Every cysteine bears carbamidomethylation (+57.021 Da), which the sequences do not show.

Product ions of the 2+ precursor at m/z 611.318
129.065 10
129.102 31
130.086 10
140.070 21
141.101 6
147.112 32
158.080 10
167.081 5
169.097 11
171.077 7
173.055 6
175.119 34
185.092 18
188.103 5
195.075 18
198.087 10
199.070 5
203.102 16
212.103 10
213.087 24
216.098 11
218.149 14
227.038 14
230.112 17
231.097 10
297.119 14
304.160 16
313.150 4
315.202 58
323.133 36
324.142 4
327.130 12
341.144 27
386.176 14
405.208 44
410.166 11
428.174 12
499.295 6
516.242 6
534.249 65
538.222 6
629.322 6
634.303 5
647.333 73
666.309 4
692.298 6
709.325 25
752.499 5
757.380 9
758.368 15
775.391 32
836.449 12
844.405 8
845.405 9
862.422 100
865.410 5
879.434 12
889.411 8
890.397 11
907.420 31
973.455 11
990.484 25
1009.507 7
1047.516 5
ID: [Carbamyl]-EGRPPEPTPAK
Chance of being right: 70%
Other possibilities: nothing close
Observed mass: 1220.621 Da
Ion assignments: 147.112 y1 +K; 218.149 y2 +A; 315.202 y3 +P; 836.449 y8; 173.055 b1 +[Carbamyl]-E; 386.176 b3 +GR; 709.325 b6 +PPE; 907.420 b8 +PT; 129.102 y1-H2O; 130.086 y1-NH3; 692.298 b6-NH3; 889.411 b8-H2O; 890.397 b8-NH3; 879.434 a8

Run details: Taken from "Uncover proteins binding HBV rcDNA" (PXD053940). Sample: Homo sapiens. Recorded for this sample: strain: HepG2-NTCP-K7; material: cell extract; time: 5 min; extract: streptavidin bead pull-down, urea elution. For digestion, trypsin was used. The measurements used Orbitrap Exploris 480 as the mass spectrometer and HCD for fragmentation.